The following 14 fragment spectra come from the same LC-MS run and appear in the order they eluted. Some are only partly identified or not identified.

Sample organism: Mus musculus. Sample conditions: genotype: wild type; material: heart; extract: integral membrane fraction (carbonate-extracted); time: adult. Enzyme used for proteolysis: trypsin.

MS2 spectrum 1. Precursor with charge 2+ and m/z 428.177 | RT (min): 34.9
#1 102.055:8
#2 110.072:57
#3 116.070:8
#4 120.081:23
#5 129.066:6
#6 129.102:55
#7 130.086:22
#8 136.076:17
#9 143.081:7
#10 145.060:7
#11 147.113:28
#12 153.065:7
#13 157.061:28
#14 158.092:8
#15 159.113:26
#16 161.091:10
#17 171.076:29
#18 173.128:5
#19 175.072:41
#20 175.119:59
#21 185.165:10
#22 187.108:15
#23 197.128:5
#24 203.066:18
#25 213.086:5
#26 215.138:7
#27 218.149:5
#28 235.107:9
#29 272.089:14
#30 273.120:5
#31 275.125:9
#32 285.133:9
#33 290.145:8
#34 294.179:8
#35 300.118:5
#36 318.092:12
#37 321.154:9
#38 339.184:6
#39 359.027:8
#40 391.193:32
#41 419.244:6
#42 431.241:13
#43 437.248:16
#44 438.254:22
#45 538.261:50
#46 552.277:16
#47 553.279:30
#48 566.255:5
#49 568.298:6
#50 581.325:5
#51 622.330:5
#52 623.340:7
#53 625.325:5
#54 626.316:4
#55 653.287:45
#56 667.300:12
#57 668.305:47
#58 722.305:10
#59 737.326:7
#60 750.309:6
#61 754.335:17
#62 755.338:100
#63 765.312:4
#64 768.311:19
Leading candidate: SS(fo)DFTDR, probability 0.80; or S(fo)SDFTDR, probability 0.05
Same sequence; the site is what is uncertain.
Assigned peaks (top candidate):
y(1)	175.119
y(4)	538.261
y(5)	653.287
a(2)	175.072
y(3)	391.193
imm(F)	120.081
y(6)	768.311
b(2)	203.066
b(3)	318.092
y(1)-NH3	158.092
y(2)	290.145
y(6)-H2O	750.309
y(2)-NH3	273.120

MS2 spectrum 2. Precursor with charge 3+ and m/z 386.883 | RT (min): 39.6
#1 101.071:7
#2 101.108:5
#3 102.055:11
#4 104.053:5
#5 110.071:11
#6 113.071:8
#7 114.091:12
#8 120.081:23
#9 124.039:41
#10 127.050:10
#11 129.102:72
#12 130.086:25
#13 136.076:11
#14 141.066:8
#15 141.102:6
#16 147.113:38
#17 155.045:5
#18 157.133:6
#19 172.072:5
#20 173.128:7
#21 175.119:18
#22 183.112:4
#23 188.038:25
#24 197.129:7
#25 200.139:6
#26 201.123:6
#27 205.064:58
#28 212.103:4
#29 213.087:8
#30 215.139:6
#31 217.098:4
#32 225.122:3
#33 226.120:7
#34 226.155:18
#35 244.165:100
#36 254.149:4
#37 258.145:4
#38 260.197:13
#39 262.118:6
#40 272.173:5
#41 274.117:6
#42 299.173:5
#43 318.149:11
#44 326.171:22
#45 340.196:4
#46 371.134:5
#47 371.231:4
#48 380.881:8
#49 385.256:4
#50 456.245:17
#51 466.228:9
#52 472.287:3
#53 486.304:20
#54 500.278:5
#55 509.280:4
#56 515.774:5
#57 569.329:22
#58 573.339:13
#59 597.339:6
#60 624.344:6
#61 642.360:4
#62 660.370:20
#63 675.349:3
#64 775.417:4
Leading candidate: (fo)-LNKKEEELK, probability 0.35
Assigned peaks:
y(1)-H2O	129.102
y(1)	147.113
y(1)-NH3	130.086
y(2)	260.197
a(1)	114.091
imm(E)	102.055
precursor-H2O 3+	380.881
b(5)-NH3	624.344
y(4)-H2O	500.278
imm(K)	101.108
y(3)-H2O	371.231
y(8) 2+	509.280
y(6)	775.417

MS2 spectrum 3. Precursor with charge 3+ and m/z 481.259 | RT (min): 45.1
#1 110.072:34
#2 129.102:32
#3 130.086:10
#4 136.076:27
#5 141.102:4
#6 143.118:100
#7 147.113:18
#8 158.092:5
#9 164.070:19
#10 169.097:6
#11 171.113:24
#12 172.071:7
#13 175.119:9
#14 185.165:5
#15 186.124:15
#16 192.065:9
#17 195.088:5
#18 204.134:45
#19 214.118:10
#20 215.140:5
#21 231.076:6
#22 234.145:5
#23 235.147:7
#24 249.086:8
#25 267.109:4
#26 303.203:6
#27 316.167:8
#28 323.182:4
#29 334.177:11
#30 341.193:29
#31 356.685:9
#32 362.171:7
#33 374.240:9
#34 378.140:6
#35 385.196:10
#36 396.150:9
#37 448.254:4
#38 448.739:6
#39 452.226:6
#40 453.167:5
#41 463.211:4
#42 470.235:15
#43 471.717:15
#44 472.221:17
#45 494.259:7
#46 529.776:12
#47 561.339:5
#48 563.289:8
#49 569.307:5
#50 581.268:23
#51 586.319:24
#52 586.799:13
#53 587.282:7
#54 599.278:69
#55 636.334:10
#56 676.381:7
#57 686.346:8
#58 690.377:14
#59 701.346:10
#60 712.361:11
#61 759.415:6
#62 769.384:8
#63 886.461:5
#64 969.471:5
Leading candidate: GIVNATK(cam)DPDAVGK, probability 0.90
Share of listed intensity explained: 40% | Backbone bonds with an ion: 11 of 13
Assigned peaks:
a(2)	143.118
y(2)	204.134
y(1)-H2O	129.102
y(6)	586.319
b(2)	171.113
y(1)	147.113
y(2)-H2O	186.124
y(11) 2+	586.799
y(10) 2+	529.776
y(12) 2+	636.334
y(7)	701.346
y(1)-NH3	130.086
y(4)	374.240
y(9) 2+	494.259
y(3)	303.203
y(8)	886.461

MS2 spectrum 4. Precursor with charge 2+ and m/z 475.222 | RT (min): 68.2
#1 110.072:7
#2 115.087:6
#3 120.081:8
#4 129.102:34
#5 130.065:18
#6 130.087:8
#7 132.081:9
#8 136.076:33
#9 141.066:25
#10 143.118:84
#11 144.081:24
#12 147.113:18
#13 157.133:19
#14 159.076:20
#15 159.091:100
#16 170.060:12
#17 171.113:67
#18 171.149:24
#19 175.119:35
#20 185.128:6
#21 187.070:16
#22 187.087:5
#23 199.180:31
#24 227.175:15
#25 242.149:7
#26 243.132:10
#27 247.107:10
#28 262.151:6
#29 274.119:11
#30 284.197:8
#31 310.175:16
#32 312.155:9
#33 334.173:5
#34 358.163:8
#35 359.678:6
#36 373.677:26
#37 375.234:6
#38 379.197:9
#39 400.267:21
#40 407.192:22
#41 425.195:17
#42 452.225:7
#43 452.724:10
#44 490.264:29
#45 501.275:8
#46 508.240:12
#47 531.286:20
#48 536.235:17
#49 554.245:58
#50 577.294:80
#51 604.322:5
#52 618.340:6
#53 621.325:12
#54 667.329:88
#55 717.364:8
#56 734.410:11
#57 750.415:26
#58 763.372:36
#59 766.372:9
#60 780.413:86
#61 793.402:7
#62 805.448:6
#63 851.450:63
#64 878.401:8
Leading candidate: ADWSS(fo)LSR, probability 0.85
Share of listed intensity explained: 25% | Backbone bonds with an ion: 7 of 7
Assigned peaks:
imm(W)	159.091
y(5)	577.294
y(6)	763.372
y(1)	175.119
y(4)	490.264
y(6)-NH3 2+	373.677
a(2)	159.076
b(2)	187.070
y(7)	878.401
y(3)	375.234
y(2)	262.151

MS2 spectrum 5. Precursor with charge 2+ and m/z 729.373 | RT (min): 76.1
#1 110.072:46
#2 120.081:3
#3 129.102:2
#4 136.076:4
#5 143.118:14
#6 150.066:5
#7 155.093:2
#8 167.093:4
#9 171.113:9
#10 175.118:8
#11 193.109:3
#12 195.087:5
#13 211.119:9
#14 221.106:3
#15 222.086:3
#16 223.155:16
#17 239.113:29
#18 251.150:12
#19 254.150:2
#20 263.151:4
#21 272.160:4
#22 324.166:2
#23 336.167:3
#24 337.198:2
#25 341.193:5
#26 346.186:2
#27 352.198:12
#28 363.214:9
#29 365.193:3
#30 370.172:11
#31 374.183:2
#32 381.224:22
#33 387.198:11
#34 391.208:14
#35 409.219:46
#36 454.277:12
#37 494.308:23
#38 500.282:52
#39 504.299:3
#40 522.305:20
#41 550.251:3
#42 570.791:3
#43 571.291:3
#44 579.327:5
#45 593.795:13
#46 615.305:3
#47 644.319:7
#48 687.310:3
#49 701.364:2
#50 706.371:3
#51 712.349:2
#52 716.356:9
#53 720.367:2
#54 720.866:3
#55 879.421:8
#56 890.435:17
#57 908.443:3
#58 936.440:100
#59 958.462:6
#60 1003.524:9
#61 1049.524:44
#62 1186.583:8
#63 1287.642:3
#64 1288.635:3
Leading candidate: GITHIGYTDLPS(fo)R, probability 0.90
Share of listed intensity explained: 82% | Backbone bonds with an ion: 10 of 12
Assigned peaks:
y(8)	936.440
y(4)	500.282
imm(H)	110.072
b(4)	409.219
y(9)	1049.524
internal-TH	239.113
a(5)	494.308
a(4)	381.224
b(5)	522.305
internal-HI-CO	223.155
a(2)	143.118
b(4)-H2O	391.208
y(10) 2+	593.795
internal-ITH	352.198
internal-HI	251.150
y(3)-NH3	370.172
y(3)	387.198
b(2)	171.113
y(6)	716.356
internal-TH-CO	211.119
y(7)	879.421
y(1)	175.118
y(10)	1186.583
y(11) 2+	644.319
b(9)	958.462
b(6)	579.327
imm(Y)	136.076
b(3)	272.160
precursor-H2O 2+ iso1	720.866
y(5)	615.305
y(11) iso1	1288.635
y(11)	1287.642
b(3)-H2O	254.150
precursor-H2O 2+	720.367

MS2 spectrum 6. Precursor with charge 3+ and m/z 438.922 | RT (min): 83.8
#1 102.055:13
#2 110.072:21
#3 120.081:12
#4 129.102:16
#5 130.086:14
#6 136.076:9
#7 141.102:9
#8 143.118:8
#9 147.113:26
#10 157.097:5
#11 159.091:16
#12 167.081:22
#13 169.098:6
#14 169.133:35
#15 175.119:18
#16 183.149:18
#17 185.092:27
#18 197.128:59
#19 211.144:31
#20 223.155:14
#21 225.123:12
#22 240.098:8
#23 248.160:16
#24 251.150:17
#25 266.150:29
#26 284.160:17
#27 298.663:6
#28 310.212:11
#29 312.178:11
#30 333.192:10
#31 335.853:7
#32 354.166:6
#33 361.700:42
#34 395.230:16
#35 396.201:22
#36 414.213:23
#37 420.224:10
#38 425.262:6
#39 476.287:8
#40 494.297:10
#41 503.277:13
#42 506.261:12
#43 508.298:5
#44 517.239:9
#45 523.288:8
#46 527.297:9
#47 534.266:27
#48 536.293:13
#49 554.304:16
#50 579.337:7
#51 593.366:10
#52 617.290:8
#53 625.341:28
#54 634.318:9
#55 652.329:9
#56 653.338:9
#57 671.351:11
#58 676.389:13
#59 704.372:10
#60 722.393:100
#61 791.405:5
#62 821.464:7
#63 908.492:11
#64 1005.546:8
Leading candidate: LPVPSVPAT(fo)IHR, probability 0.90
Share of listed intensity explained: 42% | Backbone bonds with an ion: 10 of 11
Assigned peaks:
y(6)	722.393
y(6) 2+	361.700
b(2)	211.144
internal-VPS-H2O	266.150
y(5)	625.341
imm(H)	110.072
y(1)	175.119
a(2)	183.149
internal-VPS	284.160
y(4)	554.304
y(4)-H2O	536.293
y(9) 2+	503.277
y(2)	312.178
y(8)	908.492
b(3)	310.212
b(5)	494.297
b(6)	593.366
y(9)	1005.546
b(5)-H2O	476.287
y(9) 3+	335.853
y(7)	821.464
y(3)	425.262

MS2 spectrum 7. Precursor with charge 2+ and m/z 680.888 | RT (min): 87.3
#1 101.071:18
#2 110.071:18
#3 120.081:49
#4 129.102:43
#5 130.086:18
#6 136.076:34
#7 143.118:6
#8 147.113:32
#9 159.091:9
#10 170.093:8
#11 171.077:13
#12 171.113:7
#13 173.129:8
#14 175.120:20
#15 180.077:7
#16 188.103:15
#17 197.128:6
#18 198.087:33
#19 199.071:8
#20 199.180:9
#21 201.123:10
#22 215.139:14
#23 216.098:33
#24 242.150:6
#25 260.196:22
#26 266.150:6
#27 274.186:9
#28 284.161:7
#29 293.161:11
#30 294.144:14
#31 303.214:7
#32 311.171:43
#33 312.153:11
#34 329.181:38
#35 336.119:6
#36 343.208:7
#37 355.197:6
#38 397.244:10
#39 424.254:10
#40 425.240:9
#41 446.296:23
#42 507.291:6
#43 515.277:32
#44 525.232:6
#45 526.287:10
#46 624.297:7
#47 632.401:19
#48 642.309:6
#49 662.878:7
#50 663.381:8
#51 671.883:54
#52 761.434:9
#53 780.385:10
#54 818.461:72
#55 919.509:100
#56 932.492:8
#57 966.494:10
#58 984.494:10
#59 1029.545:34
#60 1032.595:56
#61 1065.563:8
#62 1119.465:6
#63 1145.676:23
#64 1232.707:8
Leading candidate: QSILTGESVSVIK, probability 0.99
Share of listed intensity explained: 64% | Backbone bonds with an ion: 10 of 12
Assigned peaks:
y(9)	919.509
y(8)	818.461
y(10)	1032.595
precursor-H2O 2+	671.883
b(3)-H2O	311.171
y(1)-H2O	129.102
b(3)	329.181
b(2)	216.098
b(2)-H2O	198.087
y(1)	147.113
y(11)	1145.676
y(4)	446.296
y(2)	260.196
y(6)	632.401
y(1)-NH3	130.086
a(1)	101.071
a(2)	188.103
internal-LT	215.139
b(3)-NH3	312.153
b(10)-H2O	984.494
b(4)-H2O	424.254
b(5)-NH3	526.287
internal-SI	201.123
b(4)-NH3	425.240
y(7)	761.434
internal-SI-CO	173.129
b(2)-NH3	199.071
y(12)	1232.707
internal-LT-H2O	197.128

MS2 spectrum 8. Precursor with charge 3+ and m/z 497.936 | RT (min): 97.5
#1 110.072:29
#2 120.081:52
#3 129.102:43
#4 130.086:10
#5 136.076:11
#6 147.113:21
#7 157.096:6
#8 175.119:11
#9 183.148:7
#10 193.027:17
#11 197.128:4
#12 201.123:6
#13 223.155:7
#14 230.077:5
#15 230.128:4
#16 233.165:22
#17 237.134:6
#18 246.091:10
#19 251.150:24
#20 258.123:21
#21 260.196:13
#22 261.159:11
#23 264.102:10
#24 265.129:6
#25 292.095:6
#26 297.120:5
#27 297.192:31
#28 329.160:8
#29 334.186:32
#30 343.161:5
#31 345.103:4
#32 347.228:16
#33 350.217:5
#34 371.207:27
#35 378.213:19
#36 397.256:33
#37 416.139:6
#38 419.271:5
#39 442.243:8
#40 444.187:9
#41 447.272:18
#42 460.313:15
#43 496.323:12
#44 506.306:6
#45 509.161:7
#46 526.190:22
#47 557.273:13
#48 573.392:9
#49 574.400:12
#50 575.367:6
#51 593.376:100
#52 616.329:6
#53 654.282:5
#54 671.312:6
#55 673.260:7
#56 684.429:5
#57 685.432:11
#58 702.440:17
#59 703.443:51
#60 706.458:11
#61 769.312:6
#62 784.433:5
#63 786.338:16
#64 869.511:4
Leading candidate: LFQAD(-h2o)NDLPVHLK, probability 0.50; or LFQADND(-h2o)LPVHLK, probability 0.20
Same sequence; the site is what is uncertain.
Assigned peaks (top candidate):
y(5)	593.376
imm(F)	120.081
y(1)-H2O	129.102
y(3)	397.256
internal-PVH	334.186
y(5) 2+	297.192
imm(H)	110.072
b(3)-H2O	371.207
internal-HL	251.150
a(2)	233.165
y(1)	147.113
internal-LPVH	447.272
b(7)	786.338
y(2)	260.196
b(5)	557.273
y(4)	496.323
b(2)	261.159
y(6)	706.458
y(1)-NH3	130.086
internal-FQAD(-h2o)	444.187
b(4)-H2O	442.243
internal-HL-CO	223.155
b(6)	671.312
y(11) 2+	616.329
internal-VH	237.134
b(7)-NH3	769.312
internal-ND	230.077
b(6)-NH3	654.282
internal-VHL	350.217
internal-QAD(-h2o)	297.120
internal-NDL	343.161
internal-PV	197.128

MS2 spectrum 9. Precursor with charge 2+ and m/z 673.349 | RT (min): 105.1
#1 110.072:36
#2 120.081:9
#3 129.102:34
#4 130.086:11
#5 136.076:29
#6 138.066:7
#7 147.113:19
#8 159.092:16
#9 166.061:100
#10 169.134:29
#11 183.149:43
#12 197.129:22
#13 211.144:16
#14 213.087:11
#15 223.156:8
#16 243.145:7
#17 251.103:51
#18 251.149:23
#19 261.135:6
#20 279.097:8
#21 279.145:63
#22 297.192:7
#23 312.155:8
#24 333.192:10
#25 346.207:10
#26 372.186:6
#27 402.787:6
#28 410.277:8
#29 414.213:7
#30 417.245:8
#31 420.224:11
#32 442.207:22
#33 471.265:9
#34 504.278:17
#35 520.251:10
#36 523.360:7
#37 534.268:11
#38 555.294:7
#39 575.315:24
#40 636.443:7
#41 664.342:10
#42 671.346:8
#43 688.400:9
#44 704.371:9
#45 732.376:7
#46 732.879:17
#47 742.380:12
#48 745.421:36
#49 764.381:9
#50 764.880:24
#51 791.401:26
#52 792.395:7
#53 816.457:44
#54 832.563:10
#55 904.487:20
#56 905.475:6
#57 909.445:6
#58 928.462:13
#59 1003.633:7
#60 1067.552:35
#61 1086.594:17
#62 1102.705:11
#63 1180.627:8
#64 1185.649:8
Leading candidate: (fo)-HIYLSGINSWK, probability 0.85
Share of listed intensity explained: 48% | Backbone bonds with an ion: 9 of 10
Assigned peaks:
b(1)	166.061
b(2)	279.145
imm(H)	110.072
y(9)	1067.552
y(1)-H2O	129.102
imm(Y)	136.076
y(7)	791.401
a(2)	251.149
b(3)	442.207
y(8)	904.487
y(1)	147.113
imm(W)	159.092
y(3)	420.224
y(1)-NH3	130.086
y(4)	534.268
precursor-H2O 2+	664.342
y(2)	333.192
y(6)	704.371
y(10)	1180.627
a(1)	138.066
a(3)	414.213
b(4)	555.294
internal-SGIN	372.186
b(2)-H2O	261.135
b(8)-NH3	909.445

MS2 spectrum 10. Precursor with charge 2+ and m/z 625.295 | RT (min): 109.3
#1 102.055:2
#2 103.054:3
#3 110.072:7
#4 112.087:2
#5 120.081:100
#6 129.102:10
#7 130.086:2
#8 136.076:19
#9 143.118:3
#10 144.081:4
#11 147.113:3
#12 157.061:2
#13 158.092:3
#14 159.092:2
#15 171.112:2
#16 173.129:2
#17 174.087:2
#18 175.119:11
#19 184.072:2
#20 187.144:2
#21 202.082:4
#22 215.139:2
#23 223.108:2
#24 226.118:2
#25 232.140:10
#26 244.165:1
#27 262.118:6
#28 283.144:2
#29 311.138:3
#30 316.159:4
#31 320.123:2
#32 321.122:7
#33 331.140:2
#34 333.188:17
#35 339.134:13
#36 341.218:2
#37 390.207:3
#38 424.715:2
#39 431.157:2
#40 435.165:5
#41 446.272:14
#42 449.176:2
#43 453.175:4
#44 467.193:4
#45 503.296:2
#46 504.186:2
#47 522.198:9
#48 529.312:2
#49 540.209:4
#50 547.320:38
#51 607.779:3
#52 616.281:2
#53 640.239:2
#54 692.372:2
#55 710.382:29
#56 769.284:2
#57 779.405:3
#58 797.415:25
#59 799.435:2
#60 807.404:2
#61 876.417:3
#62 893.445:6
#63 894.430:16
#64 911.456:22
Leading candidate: (fo)-YFNSYTLTGR, probability 0.85
Share of listed intensity explained: 82% | Backbone bonds with an ion: 8 of 9
Assigned peaks:
imm(F)	120.081
y(5)	547.320
y(6)	710.382
y(7)	797.415
y(8)	911.456
imm(Y)	136.076
y(3)	333.188
y(8)-NH3	894.430
y(4)	446.272
b(2)	339.134
y(1)	175.119
y(2)	232.140
b(4)-H2O	522.198
b(2)-H2O	321.122
internal-FN	262.118
y(8)-H2O	893.445
b(3)-H2O	435.165
b(4)	540.209
y(3)-NH3	316.159
internal-NS	202.082
b(3)	453.175
y(7)-H2O 2+	390.207
y(1)-NH3	158.092
y(7)-H2O	779.405
a(2)	311.138
internal-NS-H2O	184.072
internal-TL	215.139
internal-TL-CO	187.144
y(5)-H2O	529.312
internal-NS-CO	174.087
y(6)-H2O	692.372
imm(R-NH3)	112.087

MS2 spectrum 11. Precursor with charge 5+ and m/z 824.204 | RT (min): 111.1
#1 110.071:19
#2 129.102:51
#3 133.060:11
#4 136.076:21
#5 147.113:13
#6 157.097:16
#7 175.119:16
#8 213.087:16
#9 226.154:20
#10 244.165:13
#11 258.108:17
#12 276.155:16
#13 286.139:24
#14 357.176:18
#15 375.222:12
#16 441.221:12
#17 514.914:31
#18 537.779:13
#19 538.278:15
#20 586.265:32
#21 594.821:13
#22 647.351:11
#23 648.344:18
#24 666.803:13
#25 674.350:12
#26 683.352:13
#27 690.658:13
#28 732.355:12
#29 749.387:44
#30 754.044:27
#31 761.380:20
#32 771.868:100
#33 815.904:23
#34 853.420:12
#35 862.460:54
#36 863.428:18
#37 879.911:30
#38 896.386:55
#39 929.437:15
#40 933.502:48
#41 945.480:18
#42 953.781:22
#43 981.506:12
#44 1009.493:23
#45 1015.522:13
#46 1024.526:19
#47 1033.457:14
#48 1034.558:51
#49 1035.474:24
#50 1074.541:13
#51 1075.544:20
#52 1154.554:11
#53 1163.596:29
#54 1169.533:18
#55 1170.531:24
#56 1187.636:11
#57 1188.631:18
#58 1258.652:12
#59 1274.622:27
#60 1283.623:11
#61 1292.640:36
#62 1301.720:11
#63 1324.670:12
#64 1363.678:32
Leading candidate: C(pyrocam)KEGKPVYISLPHFLHASPDVSEPIEGLHPNEDEHR, probability 0.35
Assigned peaks:
y(13) 2+	771.868
y(7)	896.386
b(5)	586.265
y(13) 3+	514.914
y(15) 2+	879.911
b(20) 3+	754.044
y(18) 2+	1035.474
y(25) 3+	953.781
imm(Y)	136.076
b(18) 2+	1024.526
imm(H)	110.071
b(16) 2+	945.480
y(1)	175.119
y(16) 2+	929.437
y(8)	1033.457
y(18) 3+	690.658
b(18)-H2O 2+	1015.522
b(18) 3+	683.352
y(11) 2+	666.803
b(29) 3+	1074.541
b(11)	1258.652
y(3)	441.221
internal-PIEGLH	647.351

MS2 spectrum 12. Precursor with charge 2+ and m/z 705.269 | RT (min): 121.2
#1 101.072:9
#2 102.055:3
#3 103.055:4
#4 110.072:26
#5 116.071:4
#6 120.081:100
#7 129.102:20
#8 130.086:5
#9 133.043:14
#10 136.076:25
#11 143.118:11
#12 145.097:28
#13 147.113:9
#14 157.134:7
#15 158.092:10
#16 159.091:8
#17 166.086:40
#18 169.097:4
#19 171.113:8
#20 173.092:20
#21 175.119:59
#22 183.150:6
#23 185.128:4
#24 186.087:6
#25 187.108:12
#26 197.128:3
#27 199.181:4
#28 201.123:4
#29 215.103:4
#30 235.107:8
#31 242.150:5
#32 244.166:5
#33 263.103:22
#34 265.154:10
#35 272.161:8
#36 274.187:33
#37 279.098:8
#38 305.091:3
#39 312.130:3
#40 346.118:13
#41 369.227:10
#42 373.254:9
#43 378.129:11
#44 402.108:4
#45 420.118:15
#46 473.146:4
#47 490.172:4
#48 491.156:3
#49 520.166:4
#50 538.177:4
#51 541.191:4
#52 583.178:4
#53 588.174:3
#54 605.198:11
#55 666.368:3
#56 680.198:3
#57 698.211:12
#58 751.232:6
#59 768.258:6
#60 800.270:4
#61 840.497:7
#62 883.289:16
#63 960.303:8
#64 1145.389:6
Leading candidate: NAC(cam)GSDYDFDVF, probability 0.99
Share of listed intensity explained: 42% | Backbone bonds with an ion: 8 of 11
Assigned peaks:
imm(F)	120.081
y(1)	166.086
imm(Y)	136.076
b(8)	883.289
internal-C(cam)GSD	420.118
imm(C(cam))	133.043
b(3)	346.118
b(6)	605.198
internal-DFD	378.129
y(2)	265.154
a(2)	158.092
b(2)	186.087
b(7)	768.258
b(7)-NH3	751.232
b(10)	1145.389
b(5)	490.172
internal-DYDF	541.191
b(5)-NH3	473.146
internal-C(cam)GS	305.091
b(6)-NH3	588.174

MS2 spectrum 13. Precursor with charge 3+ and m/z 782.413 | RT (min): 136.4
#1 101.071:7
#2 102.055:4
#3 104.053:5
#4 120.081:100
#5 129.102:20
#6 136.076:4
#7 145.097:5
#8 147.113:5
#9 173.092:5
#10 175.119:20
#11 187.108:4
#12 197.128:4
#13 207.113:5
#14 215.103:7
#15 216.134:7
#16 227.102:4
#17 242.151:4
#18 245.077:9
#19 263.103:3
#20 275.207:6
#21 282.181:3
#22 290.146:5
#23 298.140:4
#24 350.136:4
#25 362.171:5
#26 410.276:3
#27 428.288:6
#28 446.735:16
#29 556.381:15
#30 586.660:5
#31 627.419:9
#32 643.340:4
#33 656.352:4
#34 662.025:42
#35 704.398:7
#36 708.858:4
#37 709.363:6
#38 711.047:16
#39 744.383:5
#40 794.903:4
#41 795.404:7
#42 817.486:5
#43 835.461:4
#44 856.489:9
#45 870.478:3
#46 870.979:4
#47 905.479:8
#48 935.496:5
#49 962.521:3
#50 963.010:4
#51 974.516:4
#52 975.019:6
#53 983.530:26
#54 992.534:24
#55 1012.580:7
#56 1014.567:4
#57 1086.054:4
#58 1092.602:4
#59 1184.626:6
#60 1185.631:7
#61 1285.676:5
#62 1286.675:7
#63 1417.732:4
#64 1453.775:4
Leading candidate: (fo)-SVFPEAIIIRPSDIFGREDR, probability 0.20; or S(fo)VFPEAIIIRPSDIFGREDR, probability 0.15
Same sequence; the site is what is uncertain.
Assigned peaks (top candidate):
imm(F)	120.081
y(17) 3+	662.025
y(17)-H2O 2+	983.530
y(17) 2+	992.534
y(1)	175.119
y(18) 3+	711.047
y(7) 2+	446.735
internal-ED	245.077
b(2)	215.103
y(2)	290.146
b(3)	362.171
y(16)-NH3 2+	935.496
y(15)-NH3 2+	870.979
a(2)	187.108
internal-PEA	298.140
y(14)-NH3 2+	835.461
b(13)	1453.775
b(19) 2+	1086.054
internal-PE	227.102
imm(E)	102.055
y(15)-H2O 2+	870.478

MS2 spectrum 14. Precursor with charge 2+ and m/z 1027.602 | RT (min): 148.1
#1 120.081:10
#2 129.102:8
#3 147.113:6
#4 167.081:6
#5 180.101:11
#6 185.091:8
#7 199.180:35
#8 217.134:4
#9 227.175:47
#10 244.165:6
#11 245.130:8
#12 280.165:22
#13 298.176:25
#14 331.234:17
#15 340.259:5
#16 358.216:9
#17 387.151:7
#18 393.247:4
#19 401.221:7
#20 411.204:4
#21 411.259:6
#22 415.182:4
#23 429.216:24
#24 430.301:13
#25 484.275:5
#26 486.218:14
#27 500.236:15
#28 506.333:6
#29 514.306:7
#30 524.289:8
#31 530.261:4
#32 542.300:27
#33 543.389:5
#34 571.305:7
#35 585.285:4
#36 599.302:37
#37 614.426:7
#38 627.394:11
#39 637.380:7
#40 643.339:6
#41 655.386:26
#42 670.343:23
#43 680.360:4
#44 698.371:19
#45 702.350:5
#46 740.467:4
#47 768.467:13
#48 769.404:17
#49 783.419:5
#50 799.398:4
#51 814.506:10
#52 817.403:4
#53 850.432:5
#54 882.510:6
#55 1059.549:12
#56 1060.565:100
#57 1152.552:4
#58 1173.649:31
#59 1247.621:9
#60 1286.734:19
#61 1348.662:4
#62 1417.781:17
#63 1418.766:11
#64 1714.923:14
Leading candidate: IILPSLMLLPLTW(diox)LSSPK, probability 0.80
Assigned peaks:
y(9)	1060.565
b(2)	227.175
a(2)	199.180
y(10)	1173.649
internal-PSLML	542.300
internal-PSLMLL	655.386
internal-LPS	298.176
internal-PSLM	429.216
internal-LPS-H2O	280.165
y(11)	1286.734
y(12)	1417.781
b(7)	768.467
internal-LML	358.216
y(1)-H2O	129.102
internal-ILPS	411.259
b(5)-H2O	506.333
y(2)	244.165
y(1)	147.113
b(3)	340.259
y(7)	850.432
internal-PLTW(diox)	530.261